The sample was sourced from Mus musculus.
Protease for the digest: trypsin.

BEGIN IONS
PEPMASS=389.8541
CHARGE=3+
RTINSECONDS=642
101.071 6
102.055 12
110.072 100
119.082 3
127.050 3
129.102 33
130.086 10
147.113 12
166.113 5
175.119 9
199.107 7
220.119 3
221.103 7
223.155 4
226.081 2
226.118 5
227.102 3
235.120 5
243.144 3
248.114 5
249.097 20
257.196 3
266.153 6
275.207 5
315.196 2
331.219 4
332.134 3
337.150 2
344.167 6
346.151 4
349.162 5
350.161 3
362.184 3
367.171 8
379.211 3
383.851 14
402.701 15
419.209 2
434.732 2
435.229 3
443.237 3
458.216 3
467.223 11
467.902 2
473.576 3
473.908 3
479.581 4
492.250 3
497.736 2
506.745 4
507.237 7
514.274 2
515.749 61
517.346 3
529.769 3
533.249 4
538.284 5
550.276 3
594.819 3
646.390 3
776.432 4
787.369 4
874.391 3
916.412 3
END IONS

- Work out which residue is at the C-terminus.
  R (arginine).

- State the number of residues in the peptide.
  The peptide is 10 residues long.

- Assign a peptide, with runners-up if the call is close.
  HPEGSEAERR
Chance of being right: 0.99

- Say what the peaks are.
  110.072 (Imm-H), 515.749 (y_9++), 402.701 (y_7++), 383.851 (parent-H2O+++), 102.055 (Imm-E), 467.223 (y_8++), 175.119 (y_1), 507.237 (y_9-NH3++), 199.107 (int(PE-CO)), 266.153 (y_4++), 344.167 (y_9+++), 166.113 (y_2++), 235.120 (b_2), 787.369 (y_7-NH3), 331.219 (y_2), 506.745 (y_9-H2O++), 346.151 (b_3-H2O), 916.412 (y_8-NH3), 458.216 (y_8-H2O++), 227.102 (int(PE)), 443.237 (y_3-NH3), 514.274 (y_4-NH3)